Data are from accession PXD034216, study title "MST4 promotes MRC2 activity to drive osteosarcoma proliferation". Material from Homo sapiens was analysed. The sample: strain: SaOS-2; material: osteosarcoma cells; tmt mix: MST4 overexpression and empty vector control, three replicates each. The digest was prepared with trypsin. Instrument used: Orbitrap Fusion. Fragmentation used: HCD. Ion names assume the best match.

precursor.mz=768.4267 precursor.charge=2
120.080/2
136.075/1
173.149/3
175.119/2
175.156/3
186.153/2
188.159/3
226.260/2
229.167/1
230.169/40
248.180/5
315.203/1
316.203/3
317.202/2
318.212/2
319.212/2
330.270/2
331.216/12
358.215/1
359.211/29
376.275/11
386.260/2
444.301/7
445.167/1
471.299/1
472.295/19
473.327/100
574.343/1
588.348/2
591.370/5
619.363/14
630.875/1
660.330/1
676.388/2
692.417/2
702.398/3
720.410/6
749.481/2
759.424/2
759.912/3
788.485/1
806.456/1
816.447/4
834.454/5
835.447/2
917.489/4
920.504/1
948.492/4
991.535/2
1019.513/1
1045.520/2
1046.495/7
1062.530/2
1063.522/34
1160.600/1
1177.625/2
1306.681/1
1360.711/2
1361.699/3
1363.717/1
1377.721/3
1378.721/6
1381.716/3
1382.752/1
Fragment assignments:
- 120.080: F immonium
- 230.169: tag ion
- 331.216: a1
- 359.211: b1
- 376.275: y1
- 444.301: a2
- 445.167: TNND internal
- 472.295: b2
- 473.327: y2
- 588.348: y3
- 591.370: a3
- 619.363: b3
- 692.417: a4
- 702.398: y4
- 720.410: b4
- 759.424: parent-H2O²⁺
- 759.912: parent-NH3²⁺
- 806.456: a5
- 816.447: y5
- 834.454: b5
- 917.489: y6
- 920.504: a6
- 948.492: b6
- 1045.520: b7-H2O
- 1046.495: b7-NH3
- 1063.522: b7
- 1177.625: y8
Candidate: (tmt)-ELFTNNDPK(tmt) (secure, 99%)
Modifications: a TMT 6/10/11-plex tag on the N-terminus and a TMT 6/10/11-plex tag on K9 | Calculated mass: 1534.8397 Da | Error: -0.6 ppm | Intensity explained: 81% | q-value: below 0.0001 | Protein match: Breast cancer anti-estrogen resistance protein 3 (BCAR3, O75815) | Position in protein: 542-550 | Organism: Homo sapiens | Precursor neutral mass: 1534.839 Da